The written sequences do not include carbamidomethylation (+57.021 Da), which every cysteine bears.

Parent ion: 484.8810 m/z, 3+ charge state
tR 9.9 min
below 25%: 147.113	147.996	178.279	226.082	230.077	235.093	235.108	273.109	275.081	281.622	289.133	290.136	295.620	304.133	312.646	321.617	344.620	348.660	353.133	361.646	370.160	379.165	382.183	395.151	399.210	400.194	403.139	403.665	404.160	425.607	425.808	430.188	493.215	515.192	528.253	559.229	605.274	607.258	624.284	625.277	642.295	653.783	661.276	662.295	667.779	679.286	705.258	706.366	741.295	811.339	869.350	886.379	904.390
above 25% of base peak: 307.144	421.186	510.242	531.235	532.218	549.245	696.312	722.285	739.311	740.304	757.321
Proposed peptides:
1) ENRQNDFQNCK (prob. 99%)
Mods: only the fixed ones | Monoisotopic mass: 1451.6212 Da | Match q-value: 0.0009 | Protein match: DNA repair and recombination protein RAD54B (RAD54B, Q9Y620) | Protein positions: 242-252 | Taxon: Homo sapiens
Marked peaks:
m/z 147.113: y1
m/z 226.082: b2-18
m/z 230.077: int(ND)
m/z 275.081: int(NC)
m/z 289.133: y2-18
m/z 307.144: y2
m/z 312.646: b5-18(2+)
m/z 348.660: y5(2+)
m/z 370.160: b6-18(2+)
m/z 379.165: b6(2+)
m/z 382.183: b3-18
m/z 399.210: int(NRQ)
m/z 400.194: b3
m/z 403.139: int(QNC)
m/z 404.160: y3-17
m/z 421.186: y3
m/z 510.242: b4-18
m/z 528.253: b4
m/z 531.235: y4-18
m/z 532.218: y4-17
m/z 549.245: y4
m/z 605.274: y9(2+)
m/z 624.284: b5-18
m/z 642.295: b5
m/z 653.783: y10-17(2+)
m/z 662.295: y10(2+)
m/z 679.286: y5-17
m/z 696.312: y5
m/z 739.311: b6-18
m/z 757.321: b6
m/z 811.339: y6
m/z 886.379: b7-18
m/z 904.390: b7

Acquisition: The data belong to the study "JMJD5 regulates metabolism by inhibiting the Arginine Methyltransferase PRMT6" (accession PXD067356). The study's record names Homo sapiens and Mus musculus. Sample conditions: genotype: JMJD5 catalytically dead mutant. Enzyme used for proteolysis: trypsin. Data were collected with HCD fragmentation on Orbitrap Fusion Lumos.